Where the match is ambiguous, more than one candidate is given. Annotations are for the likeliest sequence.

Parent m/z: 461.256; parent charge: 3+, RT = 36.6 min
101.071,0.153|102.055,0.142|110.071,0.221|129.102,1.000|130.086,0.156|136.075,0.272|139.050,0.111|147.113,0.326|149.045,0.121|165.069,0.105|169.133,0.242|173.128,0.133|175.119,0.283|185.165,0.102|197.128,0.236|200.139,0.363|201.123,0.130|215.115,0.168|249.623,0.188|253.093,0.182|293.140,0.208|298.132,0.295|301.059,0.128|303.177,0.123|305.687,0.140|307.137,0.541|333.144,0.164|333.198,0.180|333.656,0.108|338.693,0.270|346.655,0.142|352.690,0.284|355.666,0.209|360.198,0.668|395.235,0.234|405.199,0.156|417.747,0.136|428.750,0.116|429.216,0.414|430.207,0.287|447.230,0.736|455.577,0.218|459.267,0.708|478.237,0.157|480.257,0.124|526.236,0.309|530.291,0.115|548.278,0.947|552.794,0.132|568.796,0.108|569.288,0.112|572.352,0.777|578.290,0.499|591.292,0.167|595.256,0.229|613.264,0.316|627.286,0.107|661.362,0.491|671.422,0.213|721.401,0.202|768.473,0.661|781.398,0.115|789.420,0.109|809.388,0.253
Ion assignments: {"175.119": "y1 +R", "447.230": "y4 +NTG", "548.278": "y5 +T", "661.362": "y6 +L", "789.420": "y7 +Q", "480.257": "b4", "721.401": "b6 +IQ", "417.747": "b7^2 +L", "215.115": "y2-17", "429.216": "y4-18", "430.207": "y4-17", "568.796": "y10-18^2", "569.288": "y10-17^2", "352.690": "b6-17^2", "459.267": "b8-18^2", "455.577": "precursor-17^3", "101.071": "imm(Q)", "110.071": "imm(H)"}
Top hit: VKHDIQLTNTGR
Conf.: firm, 99%
Could also be: none in contention
PTMs: none | Molecular formula: C58H100N20O19 | Matched intensity: 33% | Bonds covered: 6 of 11 | Measured neutral mass: 1380.746 Da | Residues the ladder does not order: V1-D4, N9-G11

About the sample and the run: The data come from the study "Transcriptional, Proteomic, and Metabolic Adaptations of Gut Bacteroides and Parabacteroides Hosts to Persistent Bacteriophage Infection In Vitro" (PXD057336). Digestion: trypsin. Acquisition: HCD on Orbitrap Exploris 480.